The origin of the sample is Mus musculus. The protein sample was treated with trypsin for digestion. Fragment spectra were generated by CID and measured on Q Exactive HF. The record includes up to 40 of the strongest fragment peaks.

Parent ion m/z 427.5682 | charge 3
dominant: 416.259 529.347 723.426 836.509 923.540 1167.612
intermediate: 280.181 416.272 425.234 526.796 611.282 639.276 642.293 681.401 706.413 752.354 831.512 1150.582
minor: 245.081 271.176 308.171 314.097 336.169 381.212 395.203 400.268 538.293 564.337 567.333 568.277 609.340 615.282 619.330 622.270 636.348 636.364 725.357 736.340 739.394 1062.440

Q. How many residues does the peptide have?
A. 10 residues.

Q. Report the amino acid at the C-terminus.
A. Arginine, written R.

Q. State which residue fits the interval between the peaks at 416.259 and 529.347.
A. The spacing of 113.088 matches leucine or isoleucine (L/I), whose residue mass is 113.084.

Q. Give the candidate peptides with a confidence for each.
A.
* IDESIH[Carbamidomethyl]LQLR - 90%

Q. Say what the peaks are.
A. y5 (723.426), y4 (529.347), y9 (1167.612), y6 (836.509), y3 (416.259), y7 (923.540), y8²⁺ (526.796), y9-NH3 (1150.582), b6 (752.354), int(IH[Carbamidomethyl]) (308.171), y2-NH3 (271.176), int(SIH[Carbamidomethyl]) (395.203)

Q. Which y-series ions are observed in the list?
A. y3, y4, y5, y6, y7, y8 and y9.